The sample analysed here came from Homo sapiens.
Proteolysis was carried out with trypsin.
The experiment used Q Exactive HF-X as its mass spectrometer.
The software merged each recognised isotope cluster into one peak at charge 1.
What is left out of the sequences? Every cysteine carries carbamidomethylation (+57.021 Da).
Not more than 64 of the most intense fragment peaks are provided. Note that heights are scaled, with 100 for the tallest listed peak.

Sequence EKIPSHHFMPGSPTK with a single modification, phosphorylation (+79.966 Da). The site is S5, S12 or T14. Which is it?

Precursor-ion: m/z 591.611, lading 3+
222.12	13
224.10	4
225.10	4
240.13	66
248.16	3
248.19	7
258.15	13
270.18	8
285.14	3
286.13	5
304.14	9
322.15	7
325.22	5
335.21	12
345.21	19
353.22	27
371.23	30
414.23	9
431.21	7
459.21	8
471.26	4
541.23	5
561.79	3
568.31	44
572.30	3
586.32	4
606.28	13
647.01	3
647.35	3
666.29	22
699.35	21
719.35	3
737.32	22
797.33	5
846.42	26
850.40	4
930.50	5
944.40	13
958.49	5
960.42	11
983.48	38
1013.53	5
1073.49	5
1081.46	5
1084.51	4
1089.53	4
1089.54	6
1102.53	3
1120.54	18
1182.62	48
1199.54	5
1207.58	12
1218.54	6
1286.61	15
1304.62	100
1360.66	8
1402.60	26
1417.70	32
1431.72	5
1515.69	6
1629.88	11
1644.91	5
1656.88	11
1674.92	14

S12 carries the modification: EKIPSHHFMPGS[+79.9663]PTK. Supporting ion data: y2 at 248.16 and y3 at 345.21. Fit: S12, not T14. The evidence from y9++ at 541.23, y6 at 666.29 and y8 at 944.40 fits S12 and not S5.

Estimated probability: 99%
Matched peaks:
y2: 248.16
y3: 345.21
y6: 666.29
y7: 797.33
y8: 944.40
y9: 1081.46
y9++: 541.23
y12: 1402.60
y13: 1515.69
b2: 258.15
b3: 371.23
y4-H3PO4: 414.23
y5-H3PO4: 471.26
y6-H3PO4: 568.31
y7-H3PO4: 699.35
y8-H3PO4: 846.42
y9-H3PO4: 983.48
y10-H3PO4: 1120.54
y11-H3PO4: 1207.58
y12-H3PO4: 1304.62
y13-H3PO4: 1417.70
b2-H2O: 240.13
b3-H2O: 353.22
b8-H2O: 958.49
b9-H2O: 1089.53
SH internal: 225.10
HF internal: 285.14
PSH-H2O internal: 304.14
PSH internal: 322.15
PSHH internal: 459.21
PSHHF internal: 606.28
PSHHFM internal: 737.32